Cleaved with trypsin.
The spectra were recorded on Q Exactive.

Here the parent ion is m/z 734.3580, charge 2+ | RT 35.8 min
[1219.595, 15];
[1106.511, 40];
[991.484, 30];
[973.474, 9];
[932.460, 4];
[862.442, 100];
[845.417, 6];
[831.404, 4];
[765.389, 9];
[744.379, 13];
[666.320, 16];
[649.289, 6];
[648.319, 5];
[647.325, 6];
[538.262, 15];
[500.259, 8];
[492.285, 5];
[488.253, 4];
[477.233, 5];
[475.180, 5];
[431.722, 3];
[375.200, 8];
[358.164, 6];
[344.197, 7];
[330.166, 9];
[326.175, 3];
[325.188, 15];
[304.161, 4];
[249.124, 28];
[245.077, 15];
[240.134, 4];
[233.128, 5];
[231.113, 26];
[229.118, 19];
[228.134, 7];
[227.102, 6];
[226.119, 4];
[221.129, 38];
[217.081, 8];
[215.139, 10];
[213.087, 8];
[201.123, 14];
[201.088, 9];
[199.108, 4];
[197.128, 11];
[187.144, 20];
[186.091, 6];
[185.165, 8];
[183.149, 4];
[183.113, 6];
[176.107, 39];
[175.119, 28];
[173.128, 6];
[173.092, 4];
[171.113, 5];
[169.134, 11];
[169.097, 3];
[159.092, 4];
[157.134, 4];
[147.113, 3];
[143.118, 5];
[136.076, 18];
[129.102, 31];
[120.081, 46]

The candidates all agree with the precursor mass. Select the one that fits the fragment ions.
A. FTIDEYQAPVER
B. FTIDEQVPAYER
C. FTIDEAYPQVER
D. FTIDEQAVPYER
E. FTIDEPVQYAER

E; FTIDEPVQYAER.

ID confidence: firm, 99%
Labelled peaks:
F immonium	120.081
Y immonium	136.076
internal PV-CO	169.134
internal AE-CO	173.092
y1+	175.119
internal TI-CO	187.144
internal PV	197.128
internal EP-CO	199.108
internal AE	201.088
internal ID-CO	201.123
internal TI	215.139
internal DE-CO	217.081
a2+	221.129
internal EP	227.102
internal VQ	228.134
internal ID	229.118
b2-H2O+	231.113
internal DE	245.077
b2+	249.124
y2+	304.161
internal PVQ	325.188
internal TID	330.166
b3-H2O+	344.197
y3+	375.200
y7++	431.722
b4+	477.233
internal PVQY	488.253
y4+	538.262
y5-NH3+	649.289
y5+	666.320
y6+	765.389
y7-NH3+	845.417
y7+	862.442
y8-H2O+	973.474
y8+	991.484
y9+	1106.511
y10+	1219.595